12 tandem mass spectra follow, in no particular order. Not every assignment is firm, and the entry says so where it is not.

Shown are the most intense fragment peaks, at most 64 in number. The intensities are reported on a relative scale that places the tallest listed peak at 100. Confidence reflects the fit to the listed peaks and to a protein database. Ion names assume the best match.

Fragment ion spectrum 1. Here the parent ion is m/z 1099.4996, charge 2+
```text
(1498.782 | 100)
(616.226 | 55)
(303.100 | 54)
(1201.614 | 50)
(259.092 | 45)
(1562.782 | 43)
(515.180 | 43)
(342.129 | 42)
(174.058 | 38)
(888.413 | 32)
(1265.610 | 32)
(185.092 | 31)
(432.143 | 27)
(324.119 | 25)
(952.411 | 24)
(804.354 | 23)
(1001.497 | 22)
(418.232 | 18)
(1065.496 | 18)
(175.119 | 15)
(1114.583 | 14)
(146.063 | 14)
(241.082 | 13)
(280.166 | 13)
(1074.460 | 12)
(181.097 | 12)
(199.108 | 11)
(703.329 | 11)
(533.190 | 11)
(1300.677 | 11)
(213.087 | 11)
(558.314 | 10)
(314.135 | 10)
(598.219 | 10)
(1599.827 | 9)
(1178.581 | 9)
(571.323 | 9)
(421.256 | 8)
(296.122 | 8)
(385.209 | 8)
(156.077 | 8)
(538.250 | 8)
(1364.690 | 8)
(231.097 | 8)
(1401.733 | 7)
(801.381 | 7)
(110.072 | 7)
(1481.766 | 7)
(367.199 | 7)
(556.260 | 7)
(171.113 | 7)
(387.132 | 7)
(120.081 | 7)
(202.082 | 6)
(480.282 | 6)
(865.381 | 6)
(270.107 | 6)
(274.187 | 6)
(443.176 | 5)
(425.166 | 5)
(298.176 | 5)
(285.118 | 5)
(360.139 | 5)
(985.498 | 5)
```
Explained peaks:
110.072: immonium H
120.081: immonium F
175.119: y1
241.082: b2-CH4SO
274.187: y2
421.256: y3
558.314: y4
801.381: y6-CH4SO
865.381: y6
888.413: y7-CH4SO
952.411: y7
1001.497: y8-CH4SO
1065.496: y8
1114.583: y9-CH4SO
1178.581: y9
1201.614: y10-CH4SO
1265.610: y10
1300.677: y11-CH4SO
1364.690: y11
1401.733: y12-CH4SO
1498.782: y13-CH4SO
1562.782: y13
1599.827: y14-CH4SO
Putative peptide: (+42.01)-M(+15.99)DETTPTVSLISC(+57.02)M(+15.99)HFVR
Probability: 99%
Runners-up: nothing close
PTMs: acetylation on the N-terminus, oxidation on M1, carbamidomethylation on C13 and oxidation on M14
Intensity explained: 41%
Protein match: Periodic tryptophan protein 1 homolog (LOC113492936, A0A7E5VDU5)

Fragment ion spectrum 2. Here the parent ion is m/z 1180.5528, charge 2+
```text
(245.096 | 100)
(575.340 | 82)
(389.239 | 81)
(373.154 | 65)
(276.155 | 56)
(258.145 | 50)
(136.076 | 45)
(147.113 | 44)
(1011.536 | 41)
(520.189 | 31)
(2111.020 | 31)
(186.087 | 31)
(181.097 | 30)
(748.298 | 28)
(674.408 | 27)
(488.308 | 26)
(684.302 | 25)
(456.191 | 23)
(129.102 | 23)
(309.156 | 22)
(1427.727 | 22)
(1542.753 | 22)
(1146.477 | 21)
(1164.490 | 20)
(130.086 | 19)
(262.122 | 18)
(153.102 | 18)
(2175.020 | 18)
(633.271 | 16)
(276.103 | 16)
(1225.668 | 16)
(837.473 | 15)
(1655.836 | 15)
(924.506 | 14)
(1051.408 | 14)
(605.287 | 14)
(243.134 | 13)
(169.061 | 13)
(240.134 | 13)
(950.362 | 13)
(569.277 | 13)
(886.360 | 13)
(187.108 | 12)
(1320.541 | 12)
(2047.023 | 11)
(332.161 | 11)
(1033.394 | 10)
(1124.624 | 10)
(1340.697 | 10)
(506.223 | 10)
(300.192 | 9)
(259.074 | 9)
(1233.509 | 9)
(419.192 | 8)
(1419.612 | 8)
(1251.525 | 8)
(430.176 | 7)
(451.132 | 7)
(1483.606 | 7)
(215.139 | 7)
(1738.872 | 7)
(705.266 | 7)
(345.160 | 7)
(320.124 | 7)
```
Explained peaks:
129.102: y1-H2O
130.086: y1-NH3
136.076: immonium Y
147.113: y1
169.061: b2-NH3
186.087: b2
187.108: internal-VS
215.139: internal-TI
243.134: internal-IE
245.096: internal-PM(+15.99)
258.145: y2-H2O
276.103: internal-M(+15.99)Q
276.155: y2
300.192: internal-SVI
373.154: internal-QPM(+15.99)
389.239: y3
430.176: b4
488.308: y4
520.189: internal-PM(+15.99)QM(+15.99)
575.340: y5
633.271: internal-PM(+15.99)QM(+15.99)L
674.408: y6
705.266: b6
748.298: internal-PM(+15.99)QM(+15.99)LD
837.473: y7
924.506: y8
1011.536: y9
1124.624: y10
1225.668: y11
1340.697: y12
1427.727: y13
1542.753: y14
1655.836: y15
1738.872: y16-CH4SO
2111.020: y19-CH4SO
2175.020: y19
Putative peptide: GQPM(+15.99)QM(+15.99)LDSDTISSYVSVIEK
Probability: 99%
Runners-up: nothing close
PTMs: oxidation on M4 and oxidation on M6
Intensity explained: 73%
Protein match: Proteasome subunit alpha type (LOC118273101, A0A2H1WH41)

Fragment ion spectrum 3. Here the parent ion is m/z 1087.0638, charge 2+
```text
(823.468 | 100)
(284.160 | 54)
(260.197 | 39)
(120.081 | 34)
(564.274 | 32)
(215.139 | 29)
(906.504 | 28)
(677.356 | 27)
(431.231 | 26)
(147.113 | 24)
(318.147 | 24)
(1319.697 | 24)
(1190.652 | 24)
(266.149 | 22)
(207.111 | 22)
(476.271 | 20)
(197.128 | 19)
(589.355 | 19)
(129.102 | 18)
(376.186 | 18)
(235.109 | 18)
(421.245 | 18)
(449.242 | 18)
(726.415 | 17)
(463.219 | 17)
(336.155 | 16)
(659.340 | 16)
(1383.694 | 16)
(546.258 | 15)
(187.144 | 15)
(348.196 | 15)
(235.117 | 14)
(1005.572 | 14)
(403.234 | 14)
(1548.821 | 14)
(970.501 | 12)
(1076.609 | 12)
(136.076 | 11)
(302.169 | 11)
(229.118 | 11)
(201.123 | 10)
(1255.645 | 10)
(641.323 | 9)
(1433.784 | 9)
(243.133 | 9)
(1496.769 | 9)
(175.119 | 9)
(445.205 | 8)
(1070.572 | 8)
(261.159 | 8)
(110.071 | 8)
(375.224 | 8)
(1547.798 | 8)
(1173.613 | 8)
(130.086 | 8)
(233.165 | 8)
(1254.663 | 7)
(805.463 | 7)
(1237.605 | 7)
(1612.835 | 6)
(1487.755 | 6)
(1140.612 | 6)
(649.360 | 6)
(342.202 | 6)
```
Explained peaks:
110.071: immonium H
120.081: immonium F
129.102: y1-H2O
130.086: y1-NH3
147.113: y1
187.144: a2
197.128: b2-H2O
201.123: internal-LD-CO
207.111: internal-SF-CO
215.139: b2
229.118: internal-LD
233.165: internal-FL-CO
235.109: internal-SF
235.117: internal-PH
243.133: internal-LE
260.197: y2
261.159: internal-FL
284.160: b3-H2O
302.169: b3
318.147: internal-AVM(+15.99)
336.155: internal-TSF
342.202: internal-LDL
375.224: y3
376.186: internal-FLD
421.245: a4
431.231: b4-H2O
449.242: b4
463.219: internal-SFLD
476.271: y4
564.274: internal-PHLTD
589.355: y5
649.360: a6
659.340: b6-H2O
677.356: b6
726.415: y6
805.463: y7-H2O
823.468: y7
906.504: y8-CH4SO
970.501: y8
1005.572: y9-CH4SO
1076.609: y10-CH4SO
1140.612: y10
1190.652: y11-CH4SO
1319.697: y12-CH4SO
1383.694: y12
1496.769: y13
1547.798: y14-CH4SO
Putative peptide: LTSFLDLENAVM(+15.99)PHLTDLK
Probability: 99%
Runners-up: nothing close
PTMs: oxidation on M12
Intensity explained: 84%

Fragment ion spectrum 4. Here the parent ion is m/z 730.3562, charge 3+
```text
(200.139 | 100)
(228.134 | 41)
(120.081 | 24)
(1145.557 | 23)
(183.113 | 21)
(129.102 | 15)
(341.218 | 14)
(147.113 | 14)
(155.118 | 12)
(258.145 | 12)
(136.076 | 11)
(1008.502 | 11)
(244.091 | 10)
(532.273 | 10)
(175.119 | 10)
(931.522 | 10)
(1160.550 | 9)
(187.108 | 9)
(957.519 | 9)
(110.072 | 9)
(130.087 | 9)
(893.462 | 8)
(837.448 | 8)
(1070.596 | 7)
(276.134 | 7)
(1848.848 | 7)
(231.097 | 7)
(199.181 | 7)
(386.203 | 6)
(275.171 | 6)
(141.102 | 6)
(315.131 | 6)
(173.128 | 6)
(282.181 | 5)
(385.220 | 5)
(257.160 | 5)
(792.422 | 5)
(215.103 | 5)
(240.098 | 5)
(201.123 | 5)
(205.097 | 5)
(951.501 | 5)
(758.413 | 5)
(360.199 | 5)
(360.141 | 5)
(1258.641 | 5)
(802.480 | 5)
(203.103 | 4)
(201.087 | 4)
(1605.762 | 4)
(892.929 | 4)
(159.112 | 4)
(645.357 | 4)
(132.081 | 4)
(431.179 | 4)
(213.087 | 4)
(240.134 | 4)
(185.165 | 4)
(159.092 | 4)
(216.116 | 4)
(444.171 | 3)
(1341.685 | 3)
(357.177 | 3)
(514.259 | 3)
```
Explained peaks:
110.072: immonium H
120.081: immonium F
129.102: y1-H2O
130.087: y1-NH3
147.113: y1
200.139: a2
201.087: internal-EA
228.134: b2
244.091: internal-NE
257.160: y2-H2O
258.145: y2-NH3
275.171: y2
315.131: internal-NEA
341.218: b3
357.177: internal-INE
385.220: y3-H2O
386.203: y3-NH3
444.171: internal-NEAE
514.259: y4-H2O
532.273: y4
645.357: y5
792.422: y6
1008.502: y8
1145.557: y9
1258.641: y10
1341.685: y11-CH4SO
1605.762: y13
1848.848: y15
Putative peptide: NLINEAEM(+15.99)IHDTFIEQQK
Probability: 99%
Runners-up: nothing close
PTMs: oxidation on M8
Intensity explained: 61%

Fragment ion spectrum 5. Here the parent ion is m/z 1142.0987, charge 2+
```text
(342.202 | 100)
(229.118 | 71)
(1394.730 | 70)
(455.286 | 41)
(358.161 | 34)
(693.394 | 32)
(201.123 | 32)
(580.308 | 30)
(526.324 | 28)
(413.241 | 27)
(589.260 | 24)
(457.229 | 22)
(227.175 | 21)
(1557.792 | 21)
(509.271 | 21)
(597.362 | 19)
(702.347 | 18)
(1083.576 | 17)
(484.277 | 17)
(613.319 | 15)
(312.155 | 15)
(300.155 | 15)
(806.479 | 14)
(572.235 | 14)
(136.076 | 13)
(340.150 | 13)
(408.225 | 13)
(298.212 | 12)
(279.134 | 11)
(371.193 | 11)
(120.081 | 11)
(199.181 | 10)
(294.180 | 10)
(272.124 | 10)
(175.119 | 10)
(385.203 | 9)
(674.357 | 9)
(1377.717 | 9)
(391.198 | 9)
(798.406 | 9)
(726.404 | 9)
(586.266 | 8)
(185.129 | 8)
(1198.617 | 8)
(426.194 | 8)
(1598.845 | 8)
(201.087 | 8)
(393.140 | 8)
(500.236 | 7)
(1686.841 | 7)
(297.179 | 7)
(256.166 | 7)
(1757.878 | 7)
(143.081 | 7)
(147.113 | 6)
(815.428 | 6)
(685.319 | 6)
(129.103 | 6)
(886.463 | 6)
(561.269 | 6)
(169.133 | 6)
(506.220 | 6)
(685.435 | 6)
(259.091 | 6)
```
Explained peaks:
120.081: immonium F
129.103: y1-H2O
136.076: immonium Y
143.081: internal-AA
147.113: y1
185.129: internal-LA
199.181: internal-II-CO
201.087: internal-AE
201.123: a2
227.175: internal-II
229.118: b2
256.166: internal-LAA
272.124: internal-AAE
294.180: y2
298.212: internal-ILA
312.155: internal-PVD
342.202: b3
391.198: y3-NH3
393.140: internal-DNY
408.225: y3
455.286: b4
509.271: y4
526.324: b5
580.308: y5
589.260: internal-PVDNY
597.362: b6
693.394: y6
702.347: internal-PVDNYI
726.404: b7
806.479: y7
1083.576: y9
1198.617: y10
1377.717: y12-NH3
1394.730: y12
1557.792: y13
1686.841: y14
1757.878: y15
Putative peptide: DIILAAEYPVDNYILATNFK
Probability: 99%
Runners-up: nothing close
PTMs: none
Intensity explained: 71%

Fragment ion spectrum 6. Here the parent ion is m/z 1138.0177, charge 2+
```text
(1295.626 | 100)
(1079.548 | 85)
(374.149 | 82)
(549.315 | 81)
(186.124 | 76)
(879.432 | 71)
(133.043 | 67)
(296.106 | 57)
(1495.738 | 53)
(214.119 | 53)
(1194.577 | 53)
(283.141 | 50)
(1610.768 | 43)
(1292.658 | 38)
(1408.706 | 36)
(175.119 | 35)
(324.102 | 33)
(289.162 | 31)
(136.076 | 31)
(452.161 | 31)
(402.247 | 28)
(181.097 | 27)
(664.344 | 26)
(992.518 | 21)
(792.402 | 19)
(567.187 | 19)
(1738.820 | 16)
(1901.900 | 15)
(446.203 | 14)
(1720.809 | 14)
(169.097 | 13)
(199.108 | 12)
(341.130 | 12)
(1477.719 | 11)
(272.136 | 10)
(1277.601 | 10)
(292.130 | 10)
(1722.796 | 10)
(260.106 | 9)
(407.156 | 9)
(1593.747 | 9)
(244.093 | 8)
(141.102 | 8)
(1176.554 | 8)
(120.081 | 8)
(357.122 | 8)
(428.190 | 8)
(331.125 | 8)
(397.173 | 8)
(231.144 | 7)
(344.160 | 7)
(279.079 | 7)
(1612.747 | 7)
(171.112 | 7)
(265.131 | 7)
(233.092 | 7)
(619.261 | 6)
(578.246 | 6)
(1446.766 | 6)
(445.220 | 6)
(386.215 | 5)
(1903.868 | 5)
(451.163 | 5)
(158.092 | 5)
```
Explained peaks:
120.081: immonium F
133.043: immonium C(cam)
136.076: immonium Y
158.092: y1-NH3
175.119: y1
186.124: a2
214.119: b2
244.093: internal-QD
260.106: internal-VC(+57.02)
272.136: y2-NH3
289.162: y2
292.130: internal-YQ
296.106: internal-C(+57.02)Y-CO
324.102: internal-C(+57.02)Y
331.125: internal-QDS
357.122: b3-NH3
374.149: b3
402.247: y3
407.156: internal-YQD
452.161: internal-C(+57.02)YQ
549.315: y4
567.187: internal-C(+57.02)YQD
664.344: y5
792.402: y6
879.432: y7
992.518: y8
1079.548: y9
1194.577: y10
1295.626: y11
1408.706: y12
1477.719: y13-H2O
1495.738: y13
1593.747: y14-NH3
1610.768: y14
1720.809: y15-H2O
1738.820: y15
1901.900: y16
Putative peptide: NVC(+57.02)YQDSLTDSLSQDFLNR
Probability: 99%
Runners-up: nothing close
PTMs: carbamidomethylation on C3
Intensity explained: 81%

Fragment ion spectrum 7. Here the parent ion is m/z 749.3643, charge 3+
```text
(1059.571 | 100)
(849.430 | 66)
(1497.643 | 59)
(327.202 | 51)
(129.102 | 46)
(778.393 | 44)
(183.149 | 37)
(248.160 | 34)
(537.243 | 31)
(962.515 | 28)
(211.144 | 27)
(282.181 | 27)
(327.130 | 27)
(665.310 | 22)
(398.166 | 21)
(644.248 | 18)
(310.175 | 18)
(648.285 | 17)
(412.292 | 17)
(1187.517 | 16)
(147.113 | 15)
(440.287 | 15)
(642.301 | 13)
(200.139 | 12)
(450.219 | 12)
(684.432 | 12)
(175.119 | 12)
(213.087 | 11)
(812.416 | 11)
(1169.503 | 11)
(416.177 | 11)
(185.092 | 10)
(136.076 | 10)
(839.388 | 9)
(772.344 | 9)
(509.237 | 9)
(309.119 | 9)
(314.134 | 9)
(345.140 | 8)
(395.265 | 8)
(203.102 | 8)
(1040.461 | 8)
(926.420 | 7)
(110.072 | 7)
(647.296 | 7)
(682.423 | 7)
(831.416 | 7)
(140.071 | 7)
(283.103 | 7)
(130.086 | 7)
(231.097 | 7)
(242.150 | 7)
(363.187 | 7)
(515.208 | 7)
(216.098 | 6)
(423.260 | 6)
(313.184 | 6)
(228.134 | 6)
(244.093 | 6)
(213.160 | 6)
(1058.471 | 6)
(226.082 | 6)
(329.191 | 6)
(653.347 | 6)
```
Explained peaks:
129.102: y1-H2O
130.086: y1-NH3
147.113: y1
183.149: internal-PL-CO
200.139: internal-AK
203.102: a2
211.144: internal-PL
213.087: b2-H2O
216.098: internal-TN
226.082: internal-NE-H2O
231.097: b2
242.150: internal-LQ
244.093: internal-NE
248.160: y2
282.181: internal-PLA
313.184: internal-ALQ
314.134: internal-PTD
327.130: b3-H2O
327.202: internal-KPT
345.140: b3
363.187: y3
395.265: internal-PLAL
398.166: b4-H2O
416.177: b4
450.219: y4
515.208: internal-PTDSN
644.248: internal-PTDSNE
647.296: y6-H2O
648.285: y6-NH3
665.310: y6
778.393: y7
831.416: y8-H2O
839.388: b8-H2O
849.430: y8
926.420: b9-H2O
962.515: y9
1040.461: b10-H2O
1058.471: b10
1059.571: y10
1169.503: b11-H2O
1187.517: b11
Putative peptide: ETNAKPTDSNEPLALQSSDTK
Probability: 99%
Runners-up: nothing close
PTMs: none
Intensity explained: 73%
Protein match: Uncharacterized protein LOC118274169 (LOC118274169, A0A9R0DC09)

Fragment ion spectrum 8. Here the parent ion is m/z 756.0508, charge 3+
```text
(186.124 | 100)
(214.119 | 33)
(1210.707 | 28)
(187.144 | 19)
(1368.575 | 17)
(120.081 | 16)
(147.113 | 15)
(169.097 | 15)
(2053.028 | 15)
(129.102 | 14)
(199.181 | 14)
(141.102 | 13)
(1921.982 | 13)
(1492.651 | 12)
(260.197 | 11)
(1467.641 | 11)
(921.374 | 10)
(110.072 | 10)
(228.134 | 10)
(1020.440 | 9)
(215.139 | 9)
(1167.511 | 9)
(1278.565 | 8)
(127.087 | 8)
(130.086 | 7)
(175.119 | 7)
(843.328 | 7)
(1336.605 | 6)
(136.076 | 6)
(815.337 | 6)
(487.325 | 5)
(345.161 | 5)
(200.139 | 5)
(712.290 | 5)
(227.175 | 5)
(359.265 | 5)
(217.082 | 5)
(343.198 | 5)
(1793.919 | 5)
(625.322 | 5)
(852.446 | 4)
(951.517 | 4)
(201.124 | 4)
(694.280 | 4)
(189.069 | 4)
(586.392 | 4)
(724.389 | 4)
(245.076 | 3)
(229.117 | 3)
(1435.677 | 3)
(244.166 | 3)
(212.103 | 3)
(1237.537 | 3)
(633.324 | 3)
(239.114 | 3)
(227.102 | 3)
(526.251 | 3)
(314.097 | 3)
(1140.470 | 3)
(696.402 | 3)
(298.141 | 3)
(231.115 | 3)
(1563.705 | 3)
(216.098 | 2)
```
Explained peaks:
110.072: immonium H
129.102: y1-H2O
130.086: y1-NH3
141.102: internal-PA-CO
147.113: y1
169.097: internal-PA
186.124: a2
189.069: internal-MG
200.139: internal-VQ-CO
201.124: internal-EV-CO
214.119: b2
216.098: internal-GAS
217.082: internal-SE
228.134: internal-VQ
229.117: internal-EV
231.115: internal-VM
239.114: internal-TH
244.166: y4++
260.197: y2
298.141: internal-PAE
345.161: b3
359.265: y3
487.325: y4
526.251: internal-PAEVE
586.392: y5
625.322: internal-PAEVEV
1210.707: y11
1793.919: y16
1921.982: y18
2053.028: y19
Putative peptide: NVMGASEETHPAEVEVVQVLK
Probability: 90%
Runners-up: nothing close
PTMs: none
Intensity explained: 60%

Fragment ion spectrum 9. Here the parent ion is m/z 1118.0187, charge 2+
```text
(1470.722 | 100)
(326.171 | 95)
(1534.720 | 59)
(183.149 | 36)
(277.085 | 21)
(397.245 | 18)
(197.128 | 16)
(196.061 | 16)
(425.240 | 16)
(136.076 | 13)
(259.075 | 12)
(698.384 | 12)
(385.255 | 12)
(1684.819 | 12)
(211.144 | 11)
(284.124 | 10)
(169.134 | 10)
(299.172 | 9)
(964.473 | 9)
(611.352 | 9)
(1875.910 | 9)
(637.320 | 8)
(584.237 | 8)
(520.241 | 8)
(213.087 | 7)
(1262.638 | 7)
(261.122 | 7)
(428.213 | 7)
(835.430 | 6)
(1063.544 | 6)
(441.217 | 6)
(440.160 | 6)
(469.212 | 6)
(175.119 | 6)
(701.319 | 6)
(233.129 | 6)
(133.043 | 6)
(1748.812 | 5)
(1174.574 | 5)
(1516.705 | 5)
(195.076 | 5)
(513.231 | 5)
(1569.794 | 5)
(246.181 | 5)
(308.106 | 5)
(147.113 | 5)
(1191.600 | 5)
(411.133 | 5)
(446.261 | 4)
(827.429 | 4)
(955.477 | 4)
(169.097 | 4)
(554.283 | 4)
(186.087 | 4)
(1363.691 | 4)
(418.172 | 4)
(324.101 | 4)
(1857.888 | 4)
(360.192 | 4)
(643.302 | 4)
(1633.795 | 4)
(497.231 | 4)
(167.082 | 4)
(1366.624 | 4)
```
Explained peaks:
136.076: immonium Y
175.119: y1
213.087: b2-CH4SO
259.075: b2-H2O
277.085: b2
326.171: internal-PID
385.255: y3
425.240: internal-PIDV
469.212: b4-H2O
584.237: b5-H2O
611.352: y5
637.320: b6-CH4SO
698.384: y6
701.319: b6
827.429: y7
955.477: y8
1366.624: y11
1470.722: y13-CH4SO
1516.705: y13-H2O
1534.720: y13
1569.794: y14-CH4SO
1633.795: y14
1684.819: y15-CH4SO
1748.812: y15
Putative peptide: EM(+15.99)PIDVPATM(+15.99)YQESPEPLR
Probability: 99%
Runners-up: nothing close
PTMs: oxidation on M2 and oxidation on M10
Intensity explained: 59%

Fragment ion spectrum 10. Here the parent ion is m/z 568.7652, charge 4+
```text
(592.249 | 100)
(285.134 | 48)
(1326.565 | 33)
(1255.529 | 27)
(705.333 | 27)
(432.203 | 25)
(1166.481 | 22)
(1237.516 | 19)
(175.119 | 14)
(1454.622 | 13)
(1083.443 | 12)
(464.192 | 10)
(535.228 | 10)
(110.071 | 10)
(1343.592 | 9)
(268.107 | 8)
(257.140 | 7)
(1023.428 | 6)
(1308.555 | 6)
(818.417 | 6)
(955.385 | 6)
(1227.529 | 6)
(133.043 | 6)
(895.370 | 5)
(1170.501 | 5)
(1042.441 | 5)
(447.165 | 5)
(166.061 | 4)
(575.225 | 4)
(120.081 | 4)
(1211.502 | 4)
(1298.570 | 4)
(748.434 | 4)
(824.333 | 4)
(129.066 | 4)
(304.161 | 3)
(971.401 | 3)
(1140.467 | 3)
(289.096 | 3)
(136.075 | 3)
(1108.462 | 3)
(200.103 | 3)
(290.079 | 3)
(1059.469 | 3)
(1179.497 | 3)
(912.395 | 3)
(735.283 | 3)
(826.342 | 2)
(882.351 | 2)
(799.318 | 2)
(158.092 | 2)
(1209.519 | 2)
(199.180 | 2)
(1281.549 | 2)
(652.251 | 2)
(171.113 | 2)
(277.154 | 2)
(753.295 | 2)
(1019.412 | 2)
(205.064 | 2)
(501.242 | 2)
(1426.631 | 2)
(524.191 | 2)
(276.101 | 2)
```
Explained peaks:
110.071: immonium H
120.081: immonium F
129.066: internal-GA
133.043: immonium C(cam)
158.092: y1-NH3
171.113: internal-LG
175.119: y1
200.103: internal-AQ
257.140: a2
285.134: b2
289.096: internal-GAC(+57.02)
290.079: internal-C(+57.02)E
304.161: y2
432.203: b3
447.165: y3-NH3
464.192: y3
524.191: internal-PC(+57.02)HE
535.228: y4
575.225: y5-NH3
592.249: y5
652.251: internal-PC(+57.02)HEQ
705.333: y6
753.295: internal-PC(+57.02)HEQT
818.417: y7
826.342: b6
955.385: b7
1083.443: b8
1166.481: b9-H2O
1227.529: a10
1237.516: b10-H2O
1255.529: b10
1298.570: a11
1308.555: b11-H2O
1326.565: b11
1426.631: a12
1454.622: b12
Putative peptide: FHFPC(+57.02)HEQTAAQLLGAC(+57.02)ER
Probability: 99%
Runners-up: nothing close
PTMs: carbamidomethylation on C5 and carbamidomethylation on C17
Intensity explained: 82%

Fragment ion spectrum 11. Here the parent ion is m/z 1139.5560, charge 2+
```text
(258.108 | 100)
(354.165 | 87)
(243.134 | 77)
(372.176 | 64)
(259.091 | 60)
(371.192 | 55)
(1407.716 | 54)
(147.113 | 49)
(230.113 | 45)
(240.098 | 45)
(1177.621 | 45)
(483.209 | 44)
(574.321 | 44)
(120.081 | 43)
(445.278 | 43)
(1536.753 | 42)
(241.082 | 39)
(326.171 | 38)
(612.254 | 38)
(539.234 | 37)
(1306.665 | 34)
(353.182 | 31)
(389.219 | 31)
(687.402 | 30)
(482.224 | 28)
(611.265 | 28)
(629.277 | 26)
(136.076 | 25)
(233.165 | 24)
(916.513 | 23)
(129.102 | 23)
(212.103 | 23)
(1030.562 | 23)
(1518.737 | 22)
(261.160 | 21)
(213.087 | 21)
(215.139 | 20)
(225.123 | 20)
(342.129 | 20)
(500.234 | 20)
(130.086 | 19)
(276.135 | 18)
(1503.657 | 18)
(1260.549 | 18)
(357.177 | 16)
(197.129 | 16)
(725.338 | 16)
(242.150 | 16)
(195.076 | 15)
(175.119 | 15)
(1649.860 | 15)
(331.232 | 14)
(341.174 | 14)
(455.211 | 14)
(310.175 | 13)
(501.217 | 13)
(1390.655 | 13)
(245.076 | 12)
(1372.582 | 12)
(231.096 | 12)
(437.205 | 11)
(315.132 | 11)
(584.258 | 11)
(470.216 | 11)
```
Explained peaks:
120.081: immonium F
129.102: y1-H2O
130.086: y1-NH3
147.113: y1
213.087: internal-ET-H2O
215.139: internal-EI-CO
225.123: internal-EI-H2O
230.113: a2
231.096: internal-ET
240.098: b2-H2O
241.082: b2-NH3
242.150: internal-QI
243.134: internal-EI
258.108: b2
259.091: internal-EE
315.132: internal-ENA
331.232: y3
353.182: b3-H2O
354.165: b3-NH3
357.177: internal-IEN
371.192: b3
372.176: internal-EIE
445.278: y4
482.224: b4-H2O
483.209: b4-NH3
500.234: b4
501.217: internal-EIEE
574.321: y5
611.265: b5-H2O
612.254: b5-NH3
629.277: b5
687.402: y6
725.338: b6-NH3
916.513: y8
1030.562: y9
1177.621: y10
1306.665: y11
1407.716: y12
1518.737: y13-H2O
1536.753: y13
Putative peptide: QEIEELETEFNTQIENAIK
Probability: 99%
Runners-up: nothing close
PTMs: none
Intensity explained: 76%

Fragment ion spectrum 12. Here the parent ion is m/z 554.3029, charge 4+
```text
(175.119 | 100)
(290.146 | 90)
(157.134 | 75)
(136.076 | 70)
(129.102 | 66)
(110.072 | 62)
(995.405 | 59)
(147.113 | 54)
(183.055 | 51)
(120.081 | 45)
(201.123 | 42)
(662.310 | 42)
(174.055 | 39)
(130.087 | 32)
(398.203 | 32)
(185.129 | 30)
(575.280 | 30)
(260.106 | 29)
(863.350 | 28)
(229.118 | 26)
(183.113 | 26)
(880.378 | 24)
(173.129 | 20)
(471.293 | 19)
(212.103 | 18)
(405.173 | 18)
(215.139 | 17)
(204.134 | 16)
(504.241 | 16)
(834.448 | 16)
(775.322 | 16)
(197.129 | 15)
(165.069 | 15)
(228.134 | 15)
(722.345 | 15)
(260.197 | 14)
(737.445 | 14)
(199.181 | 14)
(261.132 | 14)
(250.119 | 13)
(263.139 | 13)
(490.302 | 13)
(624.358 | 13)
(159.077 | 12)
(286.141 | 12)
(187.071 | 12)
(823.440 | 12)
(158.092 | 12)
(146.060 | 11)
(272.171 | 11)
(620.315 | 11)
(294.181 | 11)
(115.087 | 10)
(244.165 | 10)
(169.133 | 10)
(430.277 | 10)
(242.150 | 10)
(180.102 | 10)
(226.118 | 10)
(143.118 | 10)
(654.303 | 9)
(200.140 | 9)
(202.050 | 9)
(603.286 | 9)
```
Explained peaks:
110.072: immonium H
136.076: immonium Y
157.134: a2
158.092: y1-NH3
175.119: y1
185.129: b2
624.358: y5
654.303: internal-PQQHY
737.445: y6
Putative peptide: ALQPQQHYLAQQALQLHAR
Probability: 60%
Runners-up: nothing close

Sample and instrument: Organisms in this study: Spodoptera frugiperda and Trichoplusia ni. The sample was digested using trypsin. Multiply charged fragments may be listed at their singly charged m/z, since the data were charge-deconvoluted.